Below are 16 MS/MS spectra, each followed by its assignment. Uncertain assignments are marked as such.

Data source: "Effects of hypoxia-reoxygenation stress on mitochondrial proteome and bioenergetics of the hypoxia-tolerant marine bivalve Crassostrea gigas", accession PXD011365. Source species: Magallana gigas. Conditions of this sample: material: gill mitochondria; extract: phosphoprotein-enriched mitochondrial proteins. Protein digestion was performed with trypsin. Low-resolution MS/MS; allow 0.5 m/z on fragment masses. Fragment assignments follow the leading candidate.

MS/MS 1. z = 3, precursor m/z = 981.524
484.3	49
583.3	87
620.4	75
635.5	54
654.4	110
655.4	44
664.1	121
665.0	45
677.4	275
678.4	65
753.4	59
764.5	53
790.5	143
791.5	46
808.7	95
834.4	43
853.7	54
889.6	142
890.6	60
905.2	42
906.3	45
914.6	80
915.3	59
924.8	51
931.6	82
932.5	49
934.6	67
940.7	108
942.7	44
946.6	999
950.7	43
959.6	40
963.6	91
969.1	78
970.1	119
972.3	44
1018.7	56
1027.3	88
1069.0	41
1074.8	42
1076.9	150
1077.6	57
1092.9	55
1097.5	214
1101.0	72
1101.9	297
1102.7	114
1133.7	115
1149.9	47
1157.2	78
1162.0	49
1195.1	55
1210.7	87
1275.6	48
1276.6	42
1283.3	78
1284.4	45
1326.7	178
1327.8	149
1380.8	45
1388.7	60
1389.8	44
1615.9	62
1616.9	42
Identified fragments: 620.4 [y6], 677.4 [y7], 790.5 [y8], 889.6 [y9], 1101.9 [y11], 664.1 [y13^2+], 934.6 [y18^2+], 931.6 [b8], 1275.6 [b12], 1388.7 [b13], 1133.7 [b21^2+], 1283.3 [b24^2+], 914.6 [b8-NH3], 1018.7 [b19-H2O^2+], 1326.7 [b25^2+ or y13], 678.4 [y7 13C], 791.5 [y8 13C], 890.6 [y9 13C], 932.5 [b8 13C], 1102.7 [y11 13C], 1276.6 [b12 13C]
Ranking:
#1 LQDVFNTIGSEAIN[+0.9840]LPQIVVIGNQSSGK 0.50
#2 LQDVFNTIGSEAINLPQ[+0.9840]IVVIGNQSSGK 0.25
#3 LQDVFN[+0.9840]TIGSEAINLPQIVVIGNQSSGK 0.05
Species: Magallana gigas

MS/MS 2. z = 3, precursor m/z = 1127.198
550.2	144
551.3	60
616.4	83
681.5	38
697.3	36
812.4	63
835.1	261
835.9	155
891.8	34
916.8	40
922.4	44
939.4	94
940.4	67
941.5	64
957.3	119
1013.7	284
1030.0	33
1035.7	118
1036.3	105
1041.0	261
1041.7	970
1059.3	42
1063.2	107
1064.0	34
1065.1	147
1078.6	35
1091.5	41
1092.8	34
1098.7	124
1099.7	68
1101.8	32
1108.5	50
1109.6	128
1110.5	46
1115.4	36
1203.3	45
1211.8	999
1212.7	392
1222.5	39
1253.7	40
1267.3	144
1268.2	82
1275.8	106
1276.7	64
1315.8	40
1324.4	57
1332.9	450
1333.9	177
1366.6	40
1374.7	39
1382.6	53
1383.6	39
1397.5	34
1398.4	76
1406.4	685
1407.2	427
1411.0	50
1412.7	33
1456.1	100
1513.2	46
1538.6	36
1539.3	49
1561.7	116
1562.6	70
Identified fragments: 616.4 [y5], 1211.8 [y21^2+], 1332.9 [y23^2+], 1406.4 [y24^2+], 1456.1 [y25^2+], 1513.2 [y26^2+], 1561.7 [y27^2+], 1041.7 [y27^3+], 1065.1 [y28^3+], 1382.6 [b25^2+], 1539.3 [b28^2+], 1267.3 [y22-H2O^2+], 550.2 [b6-H2O], 697.3 [b7-H2O], 812.4 [b8-NH3], 939.4 [b9-H2O], 957.3 [y16^2+ or b9]
Ranking:
#1 EGAPNVFNQPEAVNNEPREPSMN[+0.9840]LQPTDQR 0.40
#2 EGAPNVFN[+0.9840]QPEAVNNEPREPSMNLQPTDQR 0.10
#3 EGAPNVFNQPEAVNNEPREPSMNLQPTDQR with an M+1 precursor 0.10
#4 EGAPNVFNQPEAVNN[+0.9840]EPREPSMNLQPTDQR 0.10

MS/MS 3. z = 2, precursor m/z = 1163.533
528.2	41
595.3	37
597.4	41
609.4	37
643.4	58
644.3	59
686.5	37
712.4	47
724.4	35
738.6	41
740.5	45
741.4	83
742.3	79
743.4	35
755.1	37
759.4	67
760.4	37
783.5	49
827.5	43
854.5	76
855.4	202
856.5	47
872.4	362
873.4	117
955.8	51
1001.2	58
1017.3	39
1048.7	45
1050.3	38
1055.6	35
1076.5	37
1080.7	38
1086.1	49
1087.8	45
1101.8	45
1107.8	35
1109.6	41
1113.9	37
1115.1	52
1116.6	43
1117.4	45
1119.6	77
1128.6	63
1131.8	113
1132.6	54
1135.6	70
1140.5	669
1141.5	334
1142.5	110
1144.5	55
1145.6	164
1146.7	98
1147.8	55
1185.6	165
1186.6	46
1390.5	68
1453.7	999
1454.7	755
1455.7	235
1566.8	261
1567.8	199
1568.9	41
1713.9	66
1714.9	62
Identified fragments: 783.5 [y6], 1140.5 [y9], 1453.7 [y12], 1566.8 [y13], 1713.9 [y14], 759.4 [b7], 872.4 [b8], 1185.6 [b11], 595.3 [b6-NH3], 741.4 [b7-H2O], 854.5 [b8-H2O], 855.4 [b8-NH3], 760.4 [b7 13C], 856.5 [b8-NH3 13C], 873.4 [b8 13C], 1141.5 [y9 13C], 1186.6 [b11 13C], 1454.7 [y12 13C], 1567.8 [y13 13C], 1714.9 [y14 13C]
Ranking:
#1 ADDNPVFLPTDPPYTWM[+15.9949]MAK with an M+1 precursor 0.55
#2 ADDNPVFLPTDPPYTWMM[+15.9949]AK with an M+1 precursor 0.30

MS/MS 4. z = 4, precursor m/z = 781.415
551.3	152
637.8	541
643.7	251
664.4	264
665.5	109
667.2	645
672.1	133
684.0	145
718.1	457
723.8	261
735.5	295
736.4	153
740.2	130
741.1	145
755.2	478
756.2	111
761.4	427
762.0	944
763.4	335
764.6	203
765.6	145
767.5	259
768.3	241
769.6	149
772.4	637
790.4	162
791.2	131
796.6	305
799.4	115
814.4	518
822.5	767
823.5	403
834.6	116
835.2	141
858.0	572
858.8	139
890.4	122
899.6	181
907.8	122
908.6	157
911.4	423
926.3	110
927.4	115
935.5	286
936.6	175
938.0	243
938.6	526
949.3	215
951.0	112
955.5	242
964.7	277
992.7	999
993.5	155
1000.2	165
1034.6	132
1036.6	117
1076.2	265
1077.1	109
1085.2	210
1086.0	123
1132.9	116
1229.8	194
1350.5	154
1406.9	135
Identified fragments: 551.3 [y4], 664.4 [y5], 735.5 [y6], 822.5 [y7], 935.5 [y8], 1036.6 [y9], 992.7 [y18^2+], 926.3 [b8], 964.7 [b17^2+], 1000.2 [b18^2+], 1229.8 [b23^2+], 1350.5 [b25^2+], 1406.9 [b26^2+], 1034.6 [b19-H2O^2+], 1085.2 [b20-H2O^2+], 665.5 [y5 13C], 736.4 [y6 13C], 823.5 [y7 13C], 936.6 [y8 13C]
Ranking:
#1 LQNIEDNVPDKNVFSTIASTISALQLYK with an M+1 precursor 0.45
#2 LQN[+0.9840]IEDNVPDKNVFSTIASTISALQLYK 0.15
#3 LQNIEDN[+0.9840]VPDKNVFSTIASTISALQLYK 0.10
#4 LQNIEDNVPDKN[+0.9840]VFSTIASTISALQLYK 0.05

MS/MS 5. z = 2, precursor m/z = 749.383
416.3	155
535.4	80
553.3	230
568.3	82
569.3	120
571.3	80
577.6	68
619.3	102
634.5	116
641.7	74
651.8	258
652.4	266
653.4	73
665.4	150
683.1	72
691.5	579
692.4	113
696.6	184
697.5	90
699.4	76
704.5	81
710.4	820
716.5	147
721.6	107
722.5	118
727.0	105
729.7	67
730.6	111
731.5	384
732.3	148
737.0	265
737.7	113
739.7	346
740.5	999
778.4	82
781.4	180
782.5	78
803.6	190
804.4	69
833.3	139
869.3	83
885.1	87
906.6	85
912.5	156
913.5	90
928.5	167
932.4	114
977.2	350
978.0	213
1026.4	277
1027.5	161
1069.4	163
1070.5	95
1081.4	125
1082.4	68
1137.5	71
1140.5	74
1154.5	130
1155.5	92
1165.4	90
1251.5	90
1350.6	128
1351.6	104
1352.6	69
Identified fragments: 416.3 [y4], 553.3 [y5], 652.4 [y6], 781.4 [y7], 912.5 [y8], 1026.4 [y9], 1154.5 [y10], 577.6 [y10^2+], 691.5 [y13^2+], 1081.4 [b10], 1251.5 [b12], 1350.6 [b13], 535.4 [y5-H2O], 1137.5 [y10-NH3], 699.4 [b7-NH3], 739.7 [p-H2O^2+], 653.4 [y6 13C], 782.5 [y7 13C], 913.5 [y8 13C], 1027.5 [y9 13C], 1082.4 [b10 13C], 1155.5 [y10 13C], 1351.6 [b13 13C]
Ranking:
#1 DGGLQNMEVHGLVK with an M+1 precursor 0.99
Mods: none

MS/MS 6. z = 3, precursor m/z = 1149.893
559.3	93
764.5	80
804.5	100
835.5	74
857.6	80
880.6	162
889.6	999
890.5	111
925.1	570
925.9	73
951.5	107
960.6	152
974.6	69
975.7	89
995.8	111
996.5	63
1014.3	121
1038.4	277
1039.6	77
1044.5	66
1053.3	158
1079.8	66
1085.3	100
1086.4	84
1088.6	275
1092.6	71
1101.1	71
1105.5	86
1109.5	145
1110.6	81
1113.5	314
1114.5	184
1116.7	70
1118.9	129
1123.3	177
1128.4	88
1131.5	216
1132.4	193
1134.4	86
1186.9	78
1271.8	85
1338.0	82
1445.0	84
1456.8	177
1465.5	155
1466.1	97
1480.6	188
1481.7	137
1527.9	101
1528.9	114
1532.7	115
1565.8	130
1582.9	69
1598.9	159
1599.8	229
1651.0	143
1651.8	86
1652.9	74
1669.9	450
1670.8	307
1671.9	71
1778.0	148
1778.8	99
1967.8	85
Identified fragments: 559.3 [y5], 804.5 [y7], 951.5 [y8], 1038.4 [y9], 1109.5 [y10], 1480.6 [y14], 1778.0 [y17], 889.6 [y17^2+], 925.1 [y18^2+], 960.6 [y19^2+], 995.8 [y20^2+], 1053.3 [y21^2+], 1088.6 [y22^2+], 1338.0 [y27^2+], 1465.5 [y30^2+], 1113.5 [b10], 1271.8 [b12], 1456.8 [b14], 1527.9 [b15], 764.5 [b15^2+], 1598.9 [b16], 1669.9 [b17], 835.5 [b17^2+], 1134.4 [b23^2+], 1445.0 [b29^2+], 1565.8 [b31^2+], 1651.0 [b33^2+], 1092.6 [y10-NH3], 880.6 [y17-H2O^2+], 1039.6 [y9 13C], 1110.6 [y10 13C], 1114.5 [b10 13C], 1481.7 [y14 13C], 1670.8 [b17 13C], 1778.8 [y17 13C]
Ranking:
#1 EFIQPASQLVSAANAAAPTVGDQAASM[+15.9949]NMNQAVK with an M+1 precursor 0.90
#2 EFIQPASQLVSAANAAAPTVGDQAASMNM[+15.9949]NQAVK with an M+1 precursor 0.10
Mods: oxidation on M27

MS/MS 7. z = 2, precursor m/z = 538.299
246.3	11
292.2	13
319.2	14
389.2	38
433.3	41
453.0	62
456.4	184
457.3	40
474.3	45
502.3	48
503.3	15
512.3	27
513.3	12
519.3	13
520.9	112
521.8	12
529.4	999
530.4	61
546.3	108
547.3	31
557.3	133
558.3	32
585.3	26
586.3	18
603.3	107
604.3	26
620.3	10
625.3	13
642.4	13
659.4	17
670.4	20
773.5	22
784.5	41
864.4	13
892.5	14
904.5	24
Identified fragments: 456.4 [y4], 557.3 [y5], 670.4 [y6], 784.5 [y7], 474.3 [y8^2+], 620.3 [b5], 389.2 [b3-NH3], 502.3 [b4-NH3], 603.3 [b5-NH3], 529.4 [p-H2O^2+], 457.3 [y4 13C], 503.3 [b4-NH3 13C], 558.3 [y5 13C], 604.3 [b5-NH3 13C]
Ranking:
#1 QYNLTPLAR 0.90
Mods: none

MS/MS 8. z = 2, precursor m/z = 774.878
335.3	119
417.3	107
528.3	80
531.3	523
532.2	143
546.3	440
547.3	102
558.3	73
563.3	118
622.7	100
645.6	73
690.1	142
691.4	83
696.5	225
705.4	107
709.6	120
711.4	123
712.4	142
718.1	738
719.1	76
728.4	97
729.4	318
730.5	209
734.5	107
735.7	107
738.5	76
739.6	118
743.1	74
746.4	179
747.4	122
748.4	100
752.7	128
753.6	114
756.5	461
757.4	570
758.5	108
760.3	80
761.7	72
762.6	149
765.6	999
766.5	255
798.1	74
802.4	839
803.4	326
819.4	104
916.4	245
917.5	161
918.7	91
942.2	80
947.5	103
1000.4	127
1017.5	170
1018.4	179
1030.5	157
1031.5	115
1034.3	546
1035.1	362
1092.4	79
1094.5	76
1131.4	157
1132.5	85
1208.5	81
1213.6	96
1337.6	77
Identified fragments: 563.3 [y4], 691.4 [y5], 819.4 [y6], 947.5 [y7], 1094.5 [y8], 1208.5 [y9], 1337.6 [y10], 718.1 [y11^2+], 729.4 [b6], 546.3 [y4-NH3], 711.4 [b6-H2O], 712.4 [b6-NH3], 765.6 [p-H2O^2+], 547.3 [y4-NH3 13C]
Ranking:
#1 LPENFQQQTWEK with an M+1 precursor 0.99
Mods: none

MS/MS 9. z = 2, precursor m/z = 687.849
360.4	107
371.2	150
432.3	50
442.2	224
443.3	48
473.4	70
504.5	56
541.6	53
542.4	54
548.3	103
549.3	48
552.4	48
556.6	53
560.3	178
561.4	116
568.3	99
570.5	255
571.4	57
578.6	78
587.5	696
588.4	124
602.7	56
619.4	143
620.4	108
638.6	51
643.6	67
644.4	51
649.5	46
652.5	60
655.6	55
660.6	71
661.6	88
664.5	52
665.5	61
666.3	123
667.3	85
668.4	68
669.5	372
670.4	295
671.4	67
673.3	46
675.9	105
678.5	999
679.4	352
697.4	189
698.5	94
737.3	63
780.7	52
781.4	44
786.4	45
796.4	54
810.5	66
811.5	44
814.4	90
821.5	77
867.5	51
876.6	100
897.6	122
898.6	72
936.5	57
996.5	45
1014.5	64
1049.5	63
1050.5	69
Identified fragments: 360.4 [y3], 473.4 [y4], 560.3 [y5], 697.4 [y6], 810.5 [y7], 897.6 [y8], 570.5 [y11^2+], 814.4 [b8], 1014.5 [b10], 542.4 [y5-H2O], 796.4 [b8-H2O], 996.5 [b10-H2O], 786.4 [a8], 678.5 [p-H2O^2+], 698.5 [y6 13C], 811.5 [y7 13C], 898.6 [y8 13C]
Ranking:
#1 SFGGQSLHSIGQR with an M+1 precursor 0.99
Mods: none

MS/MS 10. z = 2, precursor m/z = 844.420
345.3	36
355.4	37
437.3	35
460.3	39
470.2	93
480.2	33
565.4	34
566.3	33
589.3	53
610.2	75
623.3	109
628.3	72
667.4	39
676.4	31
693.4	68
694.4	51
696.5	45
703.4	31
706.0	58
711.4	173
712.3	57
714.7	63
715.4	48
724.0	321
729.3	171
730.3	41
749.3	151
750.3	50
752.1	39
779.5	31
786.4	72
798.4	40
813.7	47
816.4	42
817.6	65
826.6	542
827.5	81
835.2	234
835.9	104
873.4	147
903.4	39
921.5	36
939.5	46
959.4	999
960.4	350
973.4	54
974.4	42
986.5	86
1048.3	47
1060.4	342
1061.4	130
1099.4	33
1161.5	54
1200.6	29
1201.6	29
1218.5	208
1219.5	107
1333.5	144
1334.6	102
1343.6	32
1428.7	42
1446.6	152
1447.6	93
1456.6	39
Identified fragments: 437.3 [y3], 565.4 [y4], 1200.6 [y9], 1428.7 [y12-NH3], 470.2 [b6-NH3], 835.2 [p-H2O^2+], 835.9 [p-NH3^2+]
Ranking:
#1 ALGGTSNLNYMQYVR with an M+1 precursor 0.70

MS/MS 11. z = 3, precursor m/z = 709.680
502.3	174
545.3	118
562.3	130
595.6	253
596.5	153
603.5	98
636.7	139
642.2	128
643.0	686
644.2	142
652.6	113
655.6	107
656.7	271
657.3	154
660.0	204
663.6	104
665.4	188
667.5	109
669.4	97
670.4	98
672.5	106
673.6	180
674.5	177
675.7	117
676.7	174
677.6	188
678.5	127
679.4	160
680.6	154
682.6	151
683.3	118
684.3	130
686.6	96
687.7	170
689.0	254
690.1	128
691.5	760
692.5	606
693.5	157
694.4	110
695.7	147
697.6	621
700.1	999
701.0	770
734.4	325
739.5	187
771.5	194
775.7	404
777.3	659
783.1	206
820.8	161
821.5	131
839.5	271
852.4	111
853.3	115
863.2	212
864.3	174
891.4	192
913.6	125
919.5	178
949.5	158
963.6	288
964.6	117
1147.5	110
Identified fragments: 562.3 [y5], 734.4 [y7], 949.5 [y9], 775.7 [y14^2+], 839.5 [y15^2+], 963.6 [y17^2+], 643.0 [y17^3+], 783.1 [b14^2+]
Ranking:
#1 AETFKTEELQSKGDQSAEK with an M+1 precursor 0.98
Mods: none

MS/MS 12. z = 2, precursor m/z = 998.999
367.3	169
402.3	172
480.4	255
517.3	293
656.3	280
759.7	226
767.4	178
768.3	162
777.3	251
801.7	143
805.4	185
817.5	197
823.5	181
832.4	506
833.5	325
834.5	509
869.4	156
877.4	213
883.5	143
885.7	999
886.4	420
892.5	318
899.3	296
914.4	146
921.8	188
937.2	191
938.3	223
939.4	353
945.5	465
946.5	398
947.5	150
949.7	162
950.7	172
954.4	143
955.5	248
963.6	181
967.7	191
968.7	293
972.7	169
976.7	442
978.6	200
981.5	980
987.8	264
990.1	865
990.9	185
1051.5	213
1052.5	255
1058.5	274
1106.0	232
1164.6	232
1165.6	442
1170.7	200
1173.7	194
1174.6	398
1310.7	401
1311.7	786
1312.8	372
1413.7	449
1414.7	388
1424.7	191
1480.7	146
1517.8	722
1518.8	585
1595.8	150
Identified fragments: nothing assigned
Ranking: no reliable match

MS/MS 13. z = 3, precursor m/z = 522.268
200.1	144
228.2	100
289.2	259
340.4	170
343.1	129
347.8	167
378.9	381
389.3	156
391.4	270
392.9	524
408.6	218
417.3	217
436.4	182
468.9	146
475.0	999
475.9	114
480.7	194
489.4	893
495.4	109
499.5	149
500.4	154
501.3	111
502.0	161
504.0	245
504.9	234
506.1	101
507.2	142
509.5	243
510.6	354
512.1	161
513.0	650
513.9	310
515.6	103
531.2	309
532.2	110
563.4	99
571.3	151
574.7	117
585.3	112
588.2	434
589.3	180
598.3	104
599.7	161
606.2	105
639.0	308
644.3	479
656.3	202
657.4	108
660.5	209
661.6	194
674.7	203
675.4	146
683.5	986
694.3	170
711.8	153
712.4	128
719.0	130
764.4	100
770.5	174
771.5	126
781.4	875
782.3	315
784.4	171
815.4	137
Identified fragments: 289.2 [y3], 417.3 [y4], 531.2 [y5], 694.3 [y6], 347.8 [y6^2+], 781.4 [y7], 391.4 [y7^2+], 489.4 [y9^2+], 683.5 [y12^2+], 200.1 [b2], 588.2 [b5], 343.1 [b6^2+], 784.4 [b7], 392.9 [b7^2+], 436.4 [b8^2+], 639.0 [b11^2+], 571.3 [b5-NH3], 532.2 [y5 13C], 589.3 [b5 13C], 782.3 [y7 13C]
Ranking:
#1 AKPYQPVSYNQGGR 0.99
Mods: none

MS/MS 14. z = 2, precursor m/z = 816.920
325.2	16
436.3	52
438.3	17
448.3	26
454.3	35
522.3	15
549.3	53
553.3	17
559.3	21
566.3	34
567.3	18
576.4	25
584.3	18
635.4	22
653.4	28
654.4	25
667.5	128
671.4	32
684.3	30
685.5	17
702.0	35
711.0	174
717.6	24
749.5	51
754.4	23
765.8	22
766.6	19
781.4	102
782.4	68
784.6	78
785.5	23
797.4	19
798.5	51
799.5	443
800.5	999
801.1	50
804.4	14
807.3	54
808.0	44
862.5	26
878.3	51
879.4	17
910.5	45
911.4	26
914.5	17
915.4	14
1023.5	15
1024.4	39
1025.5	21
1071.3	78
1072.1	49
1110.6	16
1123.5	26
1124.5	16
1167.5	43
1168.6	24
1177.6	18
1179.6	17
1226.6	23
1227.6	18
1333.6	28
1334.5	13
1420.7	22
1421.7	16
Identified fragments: 684.3 [y5], 781.4 [y6], 910.5 [y7], 1167.5 [y10], 667.5 [y5-NH3], 685.5 [y5 13C], 911.4 [y7 13C], 1168.6 [y10 13C]
Ranking:
#1 YMAVGSLEPQFYVK with an M+1 precursor 0.40
#2 IEGRKVDNINEAM[+15.9949]K 0.05

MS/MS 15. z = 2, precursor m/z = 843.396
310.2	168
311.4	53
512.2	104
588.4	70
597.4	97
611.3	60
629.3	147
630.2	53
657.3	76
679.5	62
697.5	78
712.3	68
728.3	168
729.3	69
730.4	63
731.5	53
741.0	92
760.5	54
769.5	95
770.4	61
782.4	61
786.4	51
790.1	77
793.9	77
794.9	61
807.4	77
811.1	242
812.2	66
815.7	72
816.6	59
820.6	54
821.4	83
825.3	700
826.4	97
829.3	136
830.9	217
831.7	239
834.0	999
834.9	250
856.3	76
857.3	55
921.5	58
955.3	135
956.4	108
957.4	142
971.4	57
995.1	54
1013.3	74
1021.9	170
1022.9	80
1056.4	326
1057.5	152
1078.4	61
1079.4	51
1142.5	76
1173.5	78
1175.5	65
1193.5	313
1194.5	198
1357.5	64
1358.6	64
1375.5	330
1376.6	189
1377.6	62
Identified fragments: 310.2 [y2], 512.2 [y4], 728.3 [y6], 856.3 [y7], 955.3 [y8], 1056.4 [y9], 1193.5 [y10], 597.4 [y10^2+], 697.5 [y12^2+], 741.0 [y13^2+], 769.5 [y14^2+], 629.3 [b6], 829.3 [b8], 957.4 [b9], 1173.5 [b11], 1375.5 [b13], 1175.5 [y10-H2O], 611.3 [b6-H2O], 712.3 [b7-H2O], 1357.5 [b13-H2O], 1358.6 [b13-NH3], 834.0 [p-H2O^2+], 630.2 [b6 13C], 729.3 [y6 13C], 1057.5 [y9 13C], 1194.5 [y10 13C]
Ranking:
#1 FGSSLHTVQSESDYK with an M+1 precursor 0.99
Mods: none

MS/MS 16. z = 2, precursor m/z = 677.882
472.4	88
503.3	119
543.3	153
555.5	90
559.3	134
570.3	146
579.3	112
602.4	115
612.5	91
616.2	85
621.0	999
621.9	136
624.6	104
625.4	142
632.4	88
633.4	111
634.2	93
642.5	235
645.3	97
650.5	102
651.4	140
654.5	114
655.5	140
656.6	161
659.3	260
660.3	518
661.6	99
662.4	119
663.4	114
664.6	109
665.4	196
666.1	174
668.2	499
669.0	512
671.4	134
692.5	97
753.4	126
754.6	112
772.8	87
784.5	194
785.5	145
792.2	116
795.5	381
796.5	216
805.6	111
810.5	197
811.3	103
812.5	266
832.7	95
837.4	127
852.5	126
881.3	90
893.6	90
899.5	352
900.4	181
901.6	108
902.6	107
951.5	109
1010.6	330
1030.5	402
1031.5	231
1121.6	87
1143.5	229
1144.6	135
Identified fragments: 503.3 [y6], 602.4 [y7], 812.5 [y9], 1010.6 [y11], 543.3 [b6], 753.4 [b8], 852.5 [b9], 951.5 [b10], 1121.6 [b12], 669.0 [p-H2O^2+]
Ranking:
#1 SGTVPTPLVVGLGSA 0.65